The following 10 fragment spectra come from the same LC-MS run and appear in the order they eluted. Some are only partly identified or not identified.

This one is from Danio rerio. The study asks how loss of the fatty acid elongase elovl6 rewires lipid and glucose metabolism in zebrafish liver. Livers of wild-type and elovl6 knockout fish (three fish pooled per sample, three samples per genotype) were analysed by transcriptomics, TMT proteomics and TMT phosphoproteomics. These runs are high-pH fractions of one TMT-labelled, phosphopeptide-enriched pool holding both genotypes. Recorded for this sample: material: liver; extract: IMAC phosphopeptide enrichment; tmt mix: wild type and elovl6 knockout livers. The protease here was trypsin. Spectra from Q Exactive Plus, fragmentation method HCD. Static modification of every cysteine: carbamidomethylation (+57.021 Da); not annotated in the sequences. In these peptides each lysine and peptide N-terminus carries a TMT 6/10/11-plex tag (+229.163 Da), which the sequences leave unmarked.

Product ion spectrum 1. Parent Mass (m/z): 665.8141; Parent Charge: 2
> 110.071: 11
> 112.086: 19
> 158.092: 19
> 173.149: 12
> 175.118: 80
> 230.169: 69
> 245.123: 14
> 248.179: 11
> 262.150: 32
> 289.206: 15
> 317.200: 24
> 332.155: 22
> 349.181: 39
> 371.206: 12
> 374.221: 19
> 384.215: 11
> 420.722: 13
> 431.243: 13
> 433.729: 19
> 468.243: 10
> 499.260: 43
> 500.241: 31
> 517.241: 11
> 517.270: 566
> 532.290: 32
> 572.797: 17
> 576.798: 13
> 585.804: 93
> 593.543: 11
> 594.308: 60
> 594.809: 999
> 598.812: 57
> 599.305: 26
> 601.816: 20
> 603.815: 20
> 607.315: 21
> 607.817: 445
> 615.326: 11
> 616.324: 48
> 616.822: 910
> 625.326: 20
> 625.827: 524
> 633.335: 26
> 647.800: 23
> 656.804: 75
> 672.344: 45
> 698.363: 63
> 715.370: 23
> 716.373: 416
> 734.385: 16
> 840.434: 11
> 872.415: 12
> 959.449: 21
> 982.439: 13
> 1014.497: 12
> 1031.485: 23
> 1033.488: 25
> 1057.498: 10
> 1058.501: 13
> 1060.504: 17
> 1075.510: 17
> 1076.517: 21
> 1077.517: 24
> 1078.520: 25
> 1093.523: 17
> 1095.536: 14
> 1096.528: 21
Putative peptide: SGGTTT(ph)PASSR (prob. 98%)
Elemental formula: C47[13C]4H89N15[15N]O23P
Fragment ions: {"imm. R-NH3": 112.086, "y1-NH3": 158.092, "y1": 175.118, "cleaved tag": 230.169, "y2-NH3": 245.123, "y2": 262.150, "a1": 289.206, "b1": 317.200, "y3-NH3": 332.155, "y3": 349.181, "b2": 374.221, "b3": 431.243, "y5-H2O": 499.260, "y5-NH3": 500.241, "y5": 517.270, "b4": 532.290, "b5-H2O": 615.326, "precursor-H3PO4++": 616.822, "b5": 633.335, "precursor-H2O++": 656.804, "b6-H3PO4": 716.373, "b8": 982.439}

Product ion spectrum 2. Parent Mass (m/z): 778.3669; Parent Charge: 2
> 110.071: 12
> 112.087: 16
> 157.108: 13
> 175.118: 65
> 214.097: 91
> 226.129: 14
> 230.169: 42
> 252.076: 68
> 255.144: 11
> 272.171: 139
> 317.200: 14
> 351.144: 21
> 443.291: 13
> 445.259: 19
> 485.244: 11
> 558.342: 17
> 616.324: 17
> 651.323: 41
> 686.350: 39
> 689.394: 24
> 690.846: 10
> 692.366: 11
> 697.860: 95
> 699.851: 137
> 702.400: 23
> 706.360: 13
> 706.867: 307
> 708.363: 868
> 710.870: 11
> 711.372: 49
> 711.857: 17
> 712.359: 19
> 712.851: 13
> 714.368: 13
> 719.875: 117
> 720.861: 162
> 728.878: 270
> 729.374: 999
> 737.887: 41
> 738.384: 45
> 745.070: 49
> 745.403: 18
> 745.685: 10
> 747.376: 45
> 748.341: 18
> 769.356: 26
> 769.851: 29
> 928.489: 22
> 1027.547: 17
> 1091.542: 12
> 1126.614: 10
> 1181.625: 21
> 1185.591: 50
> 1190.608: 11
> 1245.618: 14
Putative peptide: SQLGSPESTS(ph)PR with an M+1 precursor (prob. 70%); else SQLGSPES(ph)TSPR with an M+1 precursor (prob. 10%); else none of these (prob. 20%)
The peaks do not settle the modification site.
Fragment ions for the leading candidate: {"imm. R-NH3": 112.087, "y1-H2O": 157.108, "y1": 175.118, "cleaved tag": 230.169, "y2-NH3": 255.144, "y2": 272.171, "b1": 317.200, "b2": 445.259, "b3": 558.342, "b5": 702.400, "precursor-H3PO4++": 728.878, "precursor-H3PO4++ 13C": 729.374, "precursor-NH3++": 769.356, "precursor-NH3++ 13C": 769.851, "b7": 928.489, "b10-H3PO4": 1185.591}

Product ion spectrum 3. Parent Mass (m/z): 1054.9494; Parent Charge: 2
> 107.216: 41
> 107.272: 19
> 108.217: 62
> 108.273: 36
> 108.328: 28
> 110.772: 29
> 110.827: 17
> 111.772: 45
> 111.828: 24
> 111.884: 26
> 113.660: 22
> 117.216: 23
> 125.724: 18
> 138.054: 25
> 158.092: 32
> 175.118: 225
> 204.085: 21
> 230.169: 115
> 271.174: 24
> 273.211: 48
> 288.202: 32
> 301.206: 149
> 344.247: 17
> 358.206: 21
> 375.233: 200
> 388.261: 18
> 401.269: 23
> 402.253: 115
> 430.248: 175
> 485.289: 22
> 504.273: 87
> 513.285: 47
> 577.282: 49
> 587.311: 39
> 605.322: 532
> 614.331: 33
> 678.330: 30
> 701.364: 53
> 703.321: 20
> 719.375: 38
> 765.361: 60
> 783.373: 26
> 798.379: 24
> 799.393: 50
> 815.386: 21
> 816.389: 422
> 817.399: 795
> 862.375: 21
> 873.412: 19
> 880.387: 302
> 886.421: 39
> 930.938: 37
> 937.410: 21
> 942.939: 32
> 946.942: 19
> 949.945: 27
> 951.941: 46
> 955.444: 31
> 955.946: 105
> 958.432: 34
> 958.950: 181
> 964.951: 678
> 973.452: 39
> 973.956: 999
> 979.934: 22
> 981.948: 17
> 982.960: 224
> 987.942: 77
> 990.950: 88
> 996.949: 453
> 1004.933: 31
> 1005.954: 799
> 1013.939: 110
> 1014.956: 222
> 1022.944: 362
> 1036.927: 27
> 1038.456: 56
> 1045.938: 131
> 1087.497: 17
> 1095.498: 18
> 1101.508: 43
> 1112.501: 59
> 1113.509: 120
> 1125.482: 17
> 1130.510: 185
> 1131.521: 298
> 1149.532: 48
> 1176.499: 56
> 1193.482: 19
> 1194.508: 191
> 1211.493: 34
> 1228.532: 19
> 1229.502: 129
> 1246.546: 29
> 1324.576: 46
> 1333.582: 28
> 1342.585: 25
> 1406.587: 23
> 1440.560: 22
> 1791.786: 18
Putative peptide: AEM(ox)TSN(deam)GT(ph)SSPDTESIR (prob. 90%)
Elemental formula: C77[13C]4H135N21[15N]O39PS
Fragment ions: {"y1-NH3": 158.092, "y1": 175.118, "cleaved tag": 230.169, "y2-NH3": 271.174, "a1": 273.211, "y2": 288.202, "b1": 301.206, "y3-NH3": 358.206, "y3": 375.233, "a2": 402.253, "b2": 430.248, "y4": 504.273, "b3-CH4SO": 513.285, "b3": 577.282, "y5-H2O": 587.311, "y5": 605.322, "b4-CH4SO": 614.331, "b4": 678.330, "b5-CH4SO": 701.364, "y6-NH3": 703.321, "b5": 765.361, "y7-H2O": 799.393, "b6-CH4SO": 816.389, "y7": 817.399, "b6-H2O": 862.375, "b7-CH4SO": 873.412, "b6": 880.387, "y8-H2O": 886.421, "b7": 937.410, "y9-H2O": 973.452, "precursor-H3PO4++": 1005.954, "precursor-CH4SO++": 1022.944, "precursor-H2O++": 1045.938, "y11-H3PO4": 1131.521, "b10-H3PO4": 1194.508, "y11-H2O": 1211.493, "y11": 1229.502, "y12-H3PO4": 1246.546, "y13-H3PO4": 1333.582, "b12-H3PO4": 1406.587, "b12-CH4SO": 1440.560}

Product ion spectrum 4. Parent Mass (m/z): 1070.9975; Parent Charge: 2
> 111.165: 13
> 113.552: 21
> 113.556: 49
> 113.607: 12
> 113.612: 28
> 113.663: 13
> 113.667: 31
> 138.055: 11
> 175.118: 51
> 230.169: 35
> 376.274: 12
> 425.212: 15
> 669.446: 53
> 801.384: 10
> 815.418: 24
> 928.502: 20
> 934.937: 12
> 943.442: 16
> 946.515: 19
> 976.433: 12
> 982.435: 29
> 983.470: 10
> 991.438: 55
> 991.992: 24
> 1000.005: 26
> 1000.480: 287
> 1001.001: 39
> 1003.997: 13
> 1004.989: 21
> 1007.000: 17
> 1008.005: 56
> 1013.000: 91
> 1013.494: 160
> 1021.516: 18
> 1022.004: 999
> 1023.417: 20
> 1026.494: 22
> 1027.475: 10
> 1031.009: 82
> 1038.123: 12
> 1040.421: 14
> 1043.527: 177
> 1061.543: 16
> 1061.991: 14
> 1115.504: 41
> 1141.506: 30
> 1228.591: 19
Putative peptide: SGSRS(ph)EIN(deam)AGATYQYAR (prob. 75%); else none of these (prob. 25%)
Fragment ions: {"y1": 175.118, "cleaved tag": 230.169, "y6": 801.384, "b6-H3PO4": 815.418, "b7-H3PO4": 928.502, "y9": 1000.480, "precursor-H3PO4++": 1022.004, "b8-H3PO4": 1043.527, "precursor-H2O++": 1061.991, "y10": 1115.504, "b8": 1141.506, "y11": 1228.591}

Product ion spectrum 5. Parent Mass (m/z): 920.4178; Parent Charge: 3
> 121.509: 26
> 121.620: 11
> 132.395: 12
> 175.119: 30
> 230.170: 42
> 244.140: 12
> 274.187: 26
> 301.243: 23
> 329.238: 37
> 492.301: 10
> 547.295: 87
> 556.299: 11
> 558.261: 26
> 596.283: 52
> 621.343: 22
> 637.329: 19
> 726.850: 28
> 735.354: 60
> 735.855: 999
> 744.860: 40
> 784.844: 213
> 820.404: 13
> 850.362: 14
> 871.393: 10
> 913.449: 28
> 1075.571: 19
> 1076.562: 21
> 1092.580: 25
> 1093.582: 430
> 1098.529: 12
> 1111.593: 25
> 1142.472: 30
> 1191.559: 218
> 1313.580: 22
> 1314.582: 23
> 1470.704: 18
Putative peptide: IYDPTNEEDDM(ox)VEMEEERLR with an M+1 precursor (prob. 35%); else IYDPTNEEDDMVEM(ox)EEERLR with an M+1 precursor (prob. 25%); else none of these (prob. 40%)
The peaks do not settle the modification site.
Fragment ions for the leading candidate: {"y1": 175.119, "cleaved tag": 230.170, "b3": 621.343, "b8": 1191.559}

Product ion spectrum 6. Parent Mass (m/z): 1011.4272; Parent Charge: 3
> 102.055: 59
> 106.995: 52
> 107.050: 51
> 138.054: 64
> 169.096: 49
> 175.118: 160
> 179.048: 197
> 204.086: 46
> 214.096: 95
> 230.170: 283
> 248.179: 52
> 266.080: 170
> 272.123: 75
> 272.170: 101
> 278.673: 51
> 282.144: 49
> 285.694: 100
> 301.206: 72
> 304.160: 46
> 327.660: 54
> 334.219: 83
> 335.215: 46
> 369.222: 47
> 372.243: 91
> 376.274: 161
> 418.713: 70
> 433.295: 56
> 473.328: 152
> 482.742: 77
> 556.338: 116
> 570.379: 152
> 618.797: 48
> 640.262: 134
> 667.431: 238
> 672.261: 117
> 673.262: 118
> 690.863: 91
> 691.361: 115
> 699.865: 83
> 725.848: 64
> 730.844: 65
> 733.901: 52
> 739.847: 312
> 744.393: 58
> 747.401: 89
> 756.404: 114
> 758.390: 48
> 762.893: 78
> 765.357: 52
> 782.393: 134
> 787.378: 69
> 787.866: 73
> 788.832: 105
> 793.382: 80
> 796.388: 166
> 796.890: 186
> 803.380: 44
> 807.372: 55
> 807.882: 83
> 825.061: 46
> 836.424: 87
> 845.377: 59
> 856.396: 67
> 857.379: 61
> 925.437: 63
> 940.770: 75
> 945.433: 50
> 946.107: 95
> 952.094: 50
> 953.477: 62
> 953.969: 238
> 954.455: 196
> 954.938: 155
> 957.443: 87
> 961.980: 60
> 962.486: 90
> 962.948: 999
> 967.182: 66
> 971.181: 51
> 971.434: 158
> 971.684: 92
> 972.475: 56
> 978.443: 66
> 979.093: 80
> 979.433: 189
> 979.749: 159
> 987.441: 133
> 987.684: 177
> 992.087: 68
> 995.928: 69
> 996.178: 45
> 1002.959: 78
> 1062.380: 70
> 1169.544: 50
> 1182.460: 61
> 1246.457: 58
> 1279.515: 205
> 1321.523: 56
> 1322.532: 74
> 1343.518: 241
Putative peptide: PAEESEDDDDDDESEEEEAPPPK (prob. 85%); else none of these (prob. 15%)
Elemental formula: C118[13C]8H188N26[15N]2O58
Fragment ions: {"imm. E": 102.055, "cleaved tag": 230.170, "y3++": 285.694, "y4++": 334.219, "y1": 376.274, "y2": 473.328, "y3": 570.379, "y4": 667.431, "b7": 987.441}

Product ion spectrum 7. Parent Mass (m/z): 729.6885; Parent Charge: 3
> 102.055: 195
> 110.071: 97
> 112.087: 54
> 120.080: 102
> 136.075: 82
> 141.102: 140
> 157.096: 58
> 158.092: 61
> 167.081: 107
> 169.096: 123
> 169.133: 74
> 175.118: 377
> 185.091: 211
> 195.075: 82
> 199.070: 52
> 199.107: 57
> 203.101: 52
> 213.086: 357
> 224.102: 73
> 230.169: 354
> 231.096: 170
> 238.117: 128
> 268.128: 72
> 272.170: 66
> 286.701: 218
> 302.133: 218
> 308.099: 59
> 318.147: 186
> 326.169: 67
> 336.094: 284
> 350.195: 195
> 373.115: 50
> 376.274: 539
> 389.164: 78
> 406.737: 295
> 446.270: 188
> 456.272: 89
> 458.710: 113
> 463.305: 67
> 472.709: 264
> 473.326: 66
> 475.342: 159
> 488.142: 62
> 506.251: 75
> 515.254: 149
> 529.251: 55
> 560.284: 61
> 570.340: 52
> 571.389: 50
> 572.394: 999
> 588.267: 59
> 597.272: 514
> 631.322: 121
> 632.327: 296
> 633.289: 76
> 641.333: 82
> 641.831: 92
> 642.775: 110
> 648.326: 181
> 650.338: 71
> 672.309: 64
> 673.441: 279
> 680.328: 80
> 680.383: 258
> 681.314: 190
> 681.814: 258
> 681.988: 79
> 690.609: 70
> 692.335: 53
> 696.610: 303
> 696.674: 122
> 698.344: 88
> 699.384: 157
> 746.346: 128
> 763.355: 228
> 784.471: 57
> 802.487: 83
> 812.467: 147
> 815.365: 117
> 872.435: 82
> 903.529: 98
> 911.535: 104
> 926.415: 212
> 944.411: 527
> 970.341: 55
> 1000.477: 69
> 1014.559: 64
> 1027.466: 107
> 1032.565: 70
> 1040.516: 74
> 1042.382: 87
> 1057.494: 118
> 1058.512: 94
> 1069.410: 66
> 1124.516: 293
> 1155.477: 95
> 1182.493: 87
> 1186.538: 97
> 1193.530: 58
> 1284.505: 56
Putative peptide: SENADS(ph)EIETETPVK (prob. 99%)
Elemental formula: C83[13C]8H150N19[15N]2O38P
Fragment ions: {"imm. E": 102.055, "cleaved tag": 230.169, "y3++": 286.701, "y1": 376.274, "y2": 475.342, "b3": 560.284, "y3": 572.394, "b4": 631.322, "y4": 673.441, "b5": 746.346, "y5-H2O": 784.471, "y5": 802.487, "b6-H3PO4": 815.365, "y6": 903.529, "b7-H3PO4": 944.411, "y7-H2O": 1014.559, "y7": 1032.565, "b7": 1042.382, "b8-H3PO4": 1057.494, "b8": 1155.477, "b9-H3PO4": 1186.538, "b9": 1284.505}

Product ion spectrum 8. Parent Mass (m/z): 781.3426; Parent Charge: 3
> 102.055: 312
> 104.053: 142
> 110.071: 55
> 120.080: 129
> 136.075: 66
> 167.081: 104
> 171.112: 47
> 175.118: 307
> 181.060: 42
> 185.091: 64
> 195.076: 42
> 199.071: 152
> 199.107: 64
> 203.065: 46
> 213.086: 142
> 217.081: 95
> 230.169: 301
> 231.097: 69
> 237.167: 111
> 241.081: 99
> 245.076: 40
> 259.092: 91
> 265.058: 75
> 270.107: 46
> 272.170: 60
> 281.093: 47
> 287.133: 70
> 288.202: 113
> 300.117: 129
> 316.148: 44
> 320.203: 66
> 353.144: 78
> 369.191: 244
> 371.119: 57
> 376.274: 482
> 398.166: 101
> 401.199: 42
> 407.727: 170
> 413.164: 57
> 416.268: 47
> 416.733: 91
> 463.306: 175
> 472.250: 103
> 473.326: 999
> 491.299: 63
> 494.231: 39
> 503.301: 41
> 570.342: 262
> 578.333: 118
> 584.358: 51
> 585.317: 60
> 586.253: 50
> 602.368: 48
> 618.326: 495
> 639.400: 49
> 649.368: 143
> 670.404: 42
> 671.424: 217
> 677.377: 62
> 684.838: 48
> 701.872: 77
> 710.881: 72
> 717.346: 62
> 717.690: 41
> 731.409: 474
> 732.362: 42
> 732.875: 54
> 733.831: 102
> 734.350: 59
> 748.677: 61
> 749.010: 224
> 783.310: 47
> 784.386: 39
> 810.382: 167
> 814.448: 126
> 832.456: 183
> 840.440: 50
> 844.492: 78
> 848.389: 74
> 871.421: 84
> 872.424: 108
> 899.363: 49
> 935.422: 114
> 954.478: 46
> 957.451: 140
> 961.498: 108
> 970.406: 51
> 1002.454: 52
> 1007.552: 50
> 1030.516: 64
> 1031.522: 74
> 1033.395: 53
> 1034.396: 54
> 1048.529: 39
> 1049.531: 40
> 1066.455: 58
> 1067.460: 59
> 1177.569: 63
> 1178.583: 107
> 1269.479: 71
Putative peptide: SVSDITESEMSNS(ph)TM(ox)ELR with an M+1 precursor (prob. 65%); else SVSDITESEMSNST(ph)M(ox)ELR with an M+1 precursor (prob. 30%)
The peaks do not settle the modification site.
Fragment ions for the leading candidate: {"imm. E": 102.055, "imm. M": 104.053, "y1": 175.118, "cleaved tag": 230.169, "y2": 288.202, "internal SDI": 316.148, "b2": 416.268, "b3": 503.301, "b4": 618.326, "b5": 731.409, "y6-H3PO4": 734.350, "b6-H2O": 814.448, "b6": 832.456, "y7-H3PO4": 848.389, "y8-H3PO4": 935.422, "b7": 961.498, "b8-H2O": 1030.516, "b8-H2O 13C": 1031.522, "y8": 1033.395, "y8 13C": 1034.396, "b8": 1048.529, "b8 13C": 1049.531, "y9-H3PO4": 1066.455, "y9-H3PO4 13C": 1067.460, "b9": 1177.569}

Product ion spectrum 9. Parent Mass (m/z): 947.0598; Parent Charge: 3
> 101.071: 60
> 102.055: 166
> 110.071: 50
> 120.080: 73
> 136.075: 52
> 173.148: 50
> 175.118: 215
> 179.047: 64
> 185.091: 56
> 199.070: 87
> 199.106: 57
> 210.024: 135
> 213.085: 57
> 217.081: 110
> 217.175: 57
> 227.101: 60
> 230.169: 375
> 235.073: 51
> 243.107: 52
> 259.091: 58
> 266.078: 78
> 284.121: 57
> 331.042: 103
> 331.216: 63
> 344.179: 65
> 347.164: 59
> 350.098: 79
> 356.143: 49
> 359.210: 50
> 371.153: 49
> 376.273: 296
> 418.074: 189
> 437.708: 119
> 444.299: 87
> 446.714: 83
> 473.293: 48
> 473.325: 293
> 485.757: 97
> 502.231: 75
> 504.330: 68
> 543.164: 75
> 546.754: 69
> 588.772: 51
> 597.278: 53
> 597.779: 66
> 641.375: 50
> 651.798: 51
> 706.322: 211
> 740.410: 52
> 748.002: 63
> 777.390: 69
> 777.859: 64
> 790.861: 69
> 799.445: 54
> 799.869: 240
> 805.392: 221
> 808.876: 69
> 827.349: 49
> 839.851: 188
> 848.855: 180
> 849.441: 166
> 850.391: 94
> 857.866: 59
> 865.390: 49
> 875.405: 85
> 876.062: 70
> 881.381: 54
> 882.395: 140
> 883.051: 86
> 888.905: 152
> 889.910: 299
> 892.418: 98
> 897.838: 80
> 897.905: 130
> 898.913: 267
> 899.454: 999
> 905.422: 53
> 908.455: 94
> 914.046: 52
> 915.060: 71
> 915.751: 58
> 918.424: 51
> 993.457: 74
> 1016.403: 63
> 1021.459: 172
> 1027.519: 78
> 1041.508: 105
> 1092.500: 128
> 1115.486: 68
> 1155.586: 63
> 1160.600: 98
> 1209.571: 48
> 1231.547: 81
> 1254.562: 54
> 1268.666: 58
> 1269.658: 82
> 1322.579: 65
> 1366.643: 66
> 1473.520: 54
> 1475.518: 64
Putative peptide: EMSEVSEATESTDVKDS(ph)S(ph)SDS with an M+1 precursor (prob. 30%); else EMSEVSEATESTDVKDS(ph)SS(ph)DS with an M+1 precursor (prob. 25%); else EMSEVSEATESTDVKDSS(ph)S(ph)DS with an M+1 precursor (prob. 20%); else none of these (prob. 25%)
The peaks do not settle the modification site.
Fragment ions for the leading candidate: {"imm. E": 102.055, "cleaved tag": 230.169, "a1": 331.216, "b1": 359.210, "b4": 706.322, "a5": 777.390, "b5": 805.392, "b6": 892.418, "precursor-H3PO4+++": 914.046, "y7-H3PO4": 1016.403, "b7": 1021.459, "b15++": 1041.508, "b8": 1092.500, "y8-H3PO4": 1115.486, "b10": 1322.579}

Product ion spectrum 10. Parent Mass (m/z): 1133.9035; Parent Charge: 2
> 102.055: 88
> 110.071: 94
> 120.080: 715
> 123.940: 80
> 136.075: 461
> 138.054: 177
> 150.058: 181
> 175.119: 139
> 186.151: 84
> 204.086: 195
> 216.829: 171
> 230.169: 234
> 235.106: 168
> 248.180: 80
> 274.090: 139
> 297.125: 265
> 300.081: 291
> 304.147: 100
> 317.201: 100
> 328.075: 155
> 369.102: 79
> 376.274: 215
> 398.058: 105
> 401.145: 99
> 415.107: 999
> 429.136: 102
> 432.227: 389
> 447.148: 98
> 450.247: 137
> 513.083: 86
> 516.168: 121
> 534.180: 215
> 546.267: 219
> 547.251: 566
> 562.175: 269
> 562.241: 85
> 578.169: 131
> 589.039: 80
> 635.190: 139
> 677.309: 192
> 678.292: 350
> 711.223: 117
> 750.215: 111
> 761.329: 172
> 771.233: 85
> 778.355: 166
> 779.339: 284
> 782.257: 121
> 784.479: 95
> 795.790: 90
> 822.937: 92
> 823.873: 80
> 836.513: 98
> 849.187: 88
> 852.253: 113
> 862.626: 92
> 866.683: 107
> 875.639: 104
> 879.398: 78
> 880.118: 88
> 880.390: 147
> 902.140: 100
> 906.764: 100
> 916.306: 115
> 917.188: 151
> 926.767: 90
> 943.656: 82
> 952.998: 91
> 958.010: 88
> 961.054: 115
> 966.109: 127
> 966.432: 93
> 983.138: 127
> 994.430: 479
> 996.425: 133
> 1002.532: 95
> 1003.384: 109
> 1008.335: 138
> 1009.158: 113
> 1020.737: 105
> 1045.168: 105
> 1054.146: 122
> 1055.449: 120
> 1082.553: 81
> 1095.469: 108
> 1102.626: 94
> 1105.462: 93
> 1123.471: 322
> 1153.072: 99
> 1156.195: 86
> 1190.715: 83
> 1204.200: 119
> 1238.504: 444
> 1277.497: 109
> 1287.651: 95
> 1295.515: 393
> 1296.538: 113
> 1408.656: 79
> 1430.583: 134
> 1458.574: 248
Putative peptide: SDN(deam)MTTNEDGY(ph)DSDDFM (prob. 80%); else none of these (prob. 20%)
Fragment ions: {"imm. E": 102.055, "imm. F": 120.080, "imm. Y": 136.075, "y1": 150.058, "cleaved tag": 230.169, "y2": 297.125, "b1": 317.201, "b2": 432.227, "b3": 547.251, "b4": 678.292, "y6-H2O": 711.223, "b5-H2O": 761.329, "b5": 779.339, "b6": 880.390, "a7": 966.432, "b7": 994.430, "a8": 1095.469, "b8-H2O": 1105.462, "b8": 1123.471, "b9": 1238.504, "b10-H2O": 1277.497, "b10": 1295.515}